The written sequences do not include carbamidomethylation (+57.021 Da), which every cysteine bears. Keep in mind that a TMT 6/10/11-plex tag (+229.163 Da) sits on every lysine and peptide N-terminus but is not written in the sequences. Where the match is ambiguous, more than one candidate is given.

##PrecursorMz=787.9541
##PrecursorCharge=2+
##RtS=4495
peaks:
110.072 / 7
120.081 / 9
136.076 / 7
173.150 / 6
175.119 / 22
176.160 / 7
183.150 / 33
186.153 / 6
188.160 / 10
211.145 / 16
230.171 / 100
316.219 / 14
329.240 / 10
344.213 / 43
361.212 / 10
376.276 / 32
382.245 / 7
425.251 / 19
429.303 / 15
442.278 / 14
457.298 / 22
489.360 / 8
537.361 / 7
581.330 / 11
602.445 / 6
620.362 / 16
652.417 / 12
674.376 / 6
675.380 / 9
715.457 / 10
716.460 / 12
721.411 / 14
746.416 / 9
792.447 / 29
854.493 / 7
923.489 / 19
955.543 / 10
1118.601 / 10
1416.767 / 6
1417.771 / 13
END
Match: NLYTAMPLPIGR
Estimated probability: 99%
Alternatives: none
Modified residues: only the fixed ones
Chemical formula: C69[13C]4H120N17[15N]O18S
Monoisotopic mass: 1573.8853 Da
Protein: Protein argonaute-2 (Ago2, Q8CJG0)
Organism: Mus musculus
Neutral mass: 1573.894 Da
Stretches of unproven order: P7-L8, P9-G11
Fragment matches: 136.076 -> imm. Y, 175.119 -> y1, 183.150 -> int. PL-CO, 211.145 -> int. PL, 230.171 -> tag ion, 316.219 -> a1, 344.213 -> b1, 425.251 -> y4-NH3, 429.303 -> a2, 442.278 -> y4, 457.298 -> b2, 620.362 -> b3, 652.417 -> y6, 721.411 -> b4, 792.447 -> b5, 854.493 -> y8, 923.489 -> b6, 955.543 -> y9, 1118.601 -> y10

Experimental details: Sample from Mus musculus. Sample details: material: skeletal muscle. Enzyme: trypsin. MS used: Q Exactive HF.